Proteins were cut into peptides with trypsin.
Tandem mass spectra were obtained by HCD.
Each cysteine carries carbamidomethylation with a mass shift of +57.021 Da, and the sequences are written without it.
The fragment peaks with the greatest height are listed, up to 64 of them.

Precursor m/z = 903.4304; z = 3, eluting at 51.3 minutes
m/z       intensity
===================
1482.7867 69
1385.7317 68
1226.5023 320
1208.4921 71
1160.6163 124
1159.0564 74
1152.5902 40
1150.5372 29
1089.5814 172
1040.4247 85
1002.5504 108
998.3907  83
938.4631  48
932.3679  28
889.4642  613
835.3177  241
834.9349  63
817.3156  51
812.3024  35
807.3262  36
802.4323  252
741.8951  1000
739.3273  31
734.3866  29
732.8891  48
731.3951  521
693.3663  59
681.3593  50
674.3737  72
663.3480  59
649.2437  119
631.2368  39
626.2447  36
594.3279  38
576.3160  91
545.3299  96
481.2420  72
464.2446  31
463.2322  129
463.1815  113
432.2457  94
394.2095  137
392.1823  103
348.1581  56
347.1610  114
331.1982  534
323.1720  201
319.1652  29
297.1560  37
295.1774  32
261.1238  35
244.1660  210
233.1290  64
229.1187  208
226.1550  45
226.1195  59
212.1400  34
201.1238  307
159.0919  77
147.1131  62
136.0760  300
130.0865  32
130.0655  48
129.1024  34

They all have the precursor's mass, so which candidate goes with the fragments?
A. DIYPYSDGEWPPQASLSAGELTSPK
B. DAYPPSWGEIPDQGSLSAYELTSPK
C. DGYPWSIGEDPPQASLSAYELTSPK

A. Matched b and y fragment ions: 23 for A, 6 for B and 6 for C.

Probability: 99%
Annotated peaks: y1-H2O 129.1024, y1-NH3 130.0865, imm Y 136.0760, y1 147.1131, imm W 159.0919, a2 201.1238, internal PQ 226.1195, y2-H2O 226.1550, b2 229.1187, internal YP-CO 233.1290, y2 244.1660, internal YP 261.1238, internal PQA 297.1560, internal PPQ 323.1720, y3 331.1982, internal PYS 348.1581, b3 392.1823, internal PPQA 394.2095, y4 432.2457, internal PYSD 463.1815, internal PPQAS 481.2420, y5 545.3299, internal PPQASL 594.3279, internal PYSDGE 649.2437, y6 674.3737, y14++ 693.3663, y7 731.3951, y15-H2O++ 732.8891, b6 739.3273, y15++ 741.8951, y8 802.4323, y16++ 834.9349, y9 889.4642, y10 1002.5504, b9 1040.4247, y11 1089.5814, y22-NH3++ 1150.5372, y22++ 1159.0564, y12 1160.6163, b10-H2O 1208.4921, b10 1226.5023, y14 1385.7317, y15 1482.7867